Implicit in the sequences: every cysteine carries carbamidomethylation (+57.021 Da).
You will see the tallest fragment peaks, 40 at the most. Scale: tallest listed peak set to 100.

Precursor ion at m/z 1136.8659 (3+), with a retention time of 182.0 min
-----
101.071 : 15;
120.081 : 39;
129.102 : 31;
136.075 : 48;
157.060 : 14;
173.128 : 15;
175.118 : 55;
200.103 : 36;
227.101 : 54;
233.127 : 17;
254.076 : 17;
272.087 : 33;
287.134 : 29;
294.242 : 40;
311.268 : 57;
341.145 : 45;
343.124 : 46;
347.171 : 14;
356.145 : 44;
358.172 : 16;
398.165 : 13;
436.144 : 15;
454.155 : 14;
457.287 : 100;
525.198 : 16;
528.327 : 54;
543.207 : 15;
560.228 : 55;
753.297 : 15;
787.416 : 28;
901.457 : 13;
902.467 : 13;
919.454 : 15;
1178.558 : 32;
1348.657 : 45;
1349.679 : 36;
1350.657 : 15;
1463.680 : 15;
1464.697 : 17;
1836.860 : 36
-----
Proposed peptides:
1) N(deam)SSAQAFLGPENPEEPYLDGINYNCVAPGKR | fairly confident, 85%
2) NSSAQ(deam)AFLGPENPEEPYLDGINYNCVAPGKR | doubtful, 5%
Modified residues: deamidation on N1 | Mass error: +0.9 ppm | Protein match: Structural maintenance of chromosomes protein 1A (SMC1A, Q14683) | Order taken from the database: N1-A6, F7-E15, P16-L18, G20-I21, N22-Y23, C25-V26, P28-K30
Peak labels, taking the likeliest candidate: 101.071 Imm-Q, 120.081 Imm-F, 136.075 Imm-Y, 175.118 y1, 200.103 int(AQ), 227.101 int(PE), 272.087 b3-H2O, 287.134 int(SAQ), 341.145 int(PEN), 343.124 b4-H2O, 347.171 int(QAF), 398.165 int(GPEN), 457.287 y4, 528.327 y5, 543.207 b6-NH3, 560.228 b6, 787.416 y7, 901.457 y8, 902.467 y8 M+1, 1178.558 y10, 1348.657 y12, 1463.680 y13, 1836.860 y16

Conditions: The sample was taken from Homo sapiens. Conditions of this sample: material: peripheral blood mononuclear cells; treatment: inflammatory stimulation plus dexamethasone; extract: nuclear proteins; method: Q Exactive LC-MS/MS. Protease: trypsin. The fragmentation method was HCD.